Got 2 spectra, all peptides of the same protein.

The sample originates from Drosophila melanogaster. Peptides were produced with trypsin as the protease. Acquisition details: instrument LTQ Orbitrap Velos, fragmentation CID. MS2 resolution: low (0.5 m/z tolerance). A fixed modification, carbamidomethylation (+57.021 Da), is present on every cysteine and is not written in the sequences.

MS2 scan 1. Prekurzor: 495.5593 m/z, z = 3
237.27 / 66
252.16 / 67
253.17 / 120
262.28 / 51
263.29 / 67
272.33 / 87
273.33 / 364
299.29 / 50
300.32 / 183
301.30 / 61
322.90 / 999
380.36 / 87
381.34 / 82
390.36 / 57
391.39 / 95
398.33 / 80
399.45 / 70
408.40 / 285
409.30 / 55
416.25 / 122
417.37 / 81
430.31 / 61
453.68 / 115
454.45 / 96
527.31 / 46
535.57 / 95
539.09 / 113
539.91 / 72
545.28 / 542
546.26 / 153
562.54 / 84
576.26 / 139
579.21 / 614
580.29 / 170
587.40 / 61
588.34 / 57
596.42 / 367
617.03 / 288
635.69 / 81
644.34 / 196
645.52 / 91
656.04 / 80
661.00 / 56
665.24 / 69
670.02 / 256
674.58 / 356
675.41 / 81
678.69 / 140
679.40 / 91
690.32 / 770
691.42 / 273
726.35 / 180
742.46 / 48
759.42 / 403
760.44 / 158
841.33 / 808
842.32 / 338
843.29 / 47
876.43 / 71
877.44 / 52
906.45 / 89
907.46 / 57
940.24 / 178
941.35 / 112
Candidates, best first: {"HDYYFDVHNFK": 0.99}
Explained peaks:
b2: 253.17
y4^2+: 273.33
y5^2+: 322.90
y6^2+: 380.36
y3: 408.40
y3 M+1: 409.30
b3: 416.25
y7^2+: 453.68
y4-H2O: 527.31
y8^2+: 535.57
y4: 545.28
y4 M+1: 546.26
b4: 579.21
b4 M+1: 580.29
b9-H2O^2+: 587.40
b9^2+: 596.42
y9^2+: 617.03
y5: 644.34
y5 M+1: 645.52
b10^2+: 670.02
y10^2+: 674.58
b5: 726.35
y6: 759.42
y6 M+1: 760.44
b6: 841.33
b6 M+1: 842.32
y7: 906.45
y7 M+1: 907.46

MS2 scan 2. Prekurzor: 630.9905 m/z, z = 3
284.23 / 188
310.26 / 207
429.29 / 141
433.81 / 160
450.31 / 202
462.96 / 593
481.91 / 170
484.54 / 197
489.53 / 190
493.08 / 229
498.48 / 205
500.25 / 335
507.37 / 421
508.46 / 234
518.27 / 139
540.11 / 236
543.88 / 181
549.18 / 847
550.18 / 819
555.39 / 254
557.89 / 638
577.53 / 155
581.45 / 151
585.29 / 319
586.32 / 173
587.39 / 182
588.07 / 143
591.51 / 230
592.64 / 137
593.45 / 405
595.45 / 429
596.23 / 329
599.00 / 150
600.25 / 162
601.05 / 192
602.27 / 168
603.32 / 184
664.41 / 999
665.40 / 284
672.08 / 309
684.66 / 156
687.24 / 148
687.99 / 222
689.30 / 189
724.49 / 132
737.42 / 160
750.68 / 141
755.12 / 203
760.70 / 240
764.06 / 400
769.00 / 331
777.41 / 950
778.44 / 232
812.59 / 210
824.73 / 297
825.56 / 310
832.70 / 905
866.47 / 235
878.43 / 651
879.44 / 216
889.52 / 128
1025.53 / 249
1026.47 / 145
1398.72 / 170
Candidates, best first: {"LNHKPFEFTLDVTSDK": 0.99}
Explained peaks:
b7^2+: 433.81
y4: 450.31
b8-H2O^2+: 498.48
b8^2+: 507.37
y5: 549.18
y14^3+: 555.39
b9^2+: 557.89
y15^3+: 593.45
y6: 664.41
y6 M+1: 665.40
b11^2+: 672.08
b6: 737.42
y13^2+: 764.06
y7: 777.41
y7 M+1: 778.44
y14^2+: 832.70
b7: 866.47
y8: 878.43
y8 M+1: 879.44
y15^2+: 889.52
y9: 1025.53
y9 M+1: 1026.47
y12: 1398.72

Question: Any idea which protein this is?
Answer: Larval serum protein 2 (Lsp2, Q24388).

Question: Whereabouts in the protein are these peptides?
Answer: LNHKPFEFTLDVTSDK (502-517), HDYYFDVHNFK (675-685).

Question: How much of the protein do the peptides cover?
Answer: 27 of 701 residues covered (4%).